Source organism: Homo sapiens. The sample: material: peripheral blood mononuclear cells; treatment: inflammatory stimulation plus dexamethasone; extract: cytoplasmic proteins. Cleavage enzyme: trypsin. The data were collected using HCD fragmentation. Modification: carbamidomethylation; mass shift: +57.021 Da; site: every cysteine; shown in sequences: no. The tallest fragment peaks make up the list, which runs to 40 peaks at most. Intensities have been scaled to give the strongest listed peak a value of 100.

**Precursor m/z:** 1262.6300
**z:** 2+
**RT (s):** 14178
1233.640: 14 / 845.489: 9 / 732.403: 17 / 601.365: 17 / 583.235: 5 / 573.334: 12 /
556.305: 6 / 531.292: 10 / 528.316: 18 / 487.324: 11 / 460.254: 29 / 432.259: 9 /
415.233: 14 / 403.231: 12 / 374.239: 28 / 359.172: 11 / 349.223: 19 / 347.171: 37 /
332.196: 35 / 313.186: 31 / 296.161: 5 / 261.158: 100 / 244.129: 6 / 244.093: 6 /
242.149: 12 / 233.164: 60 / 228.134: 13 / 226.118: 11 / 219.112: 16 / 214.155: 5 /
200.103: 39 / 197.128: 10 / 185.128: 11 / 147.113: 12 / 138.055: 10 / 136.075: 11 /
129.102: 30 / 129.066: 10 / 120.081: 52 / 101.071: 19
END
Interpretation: LFAQLAGDDMEVSATELMNILNK with an M+1 precursor (fairly confident)
Matched intensity: 84% | Bond coverage: 11 of 22 | Source protein: Calpain small subunit 1 (CAPNS1, P04632) | Organism: Homo sapiens | Measured neutral mass: 2523.245 Da (M+1 peak)
Interpreted peaks:
- imm. Q, 101.071
- imm. F, 120.081
- internal AG, 129.066
- y1-H2O, 129.102
- y1, 147.113
- internal LA, 185.128
- internal AQ, 200.103
- internal QL-CO, 214.155
- internal FA, 219.112
- internal NI, 228.134
- a2, 233.164
- internal QL, 242.149
- internal AGD, 244.093
- y2-NH3, 244.129
- b2, 261.158
- internal AQL, 313.186
- b3, 332.196
- internal FAQ, 347.171
- internal LMN, 359.172
- y3, 374.239
- a4, 432.259
- b4, 460.254
- y4, 487.324
- b5-NH3, 556.305
- b5, 573.334
- y5, 601.365
- y6, 732.403
- y7, 845.489
- y11, 1233.640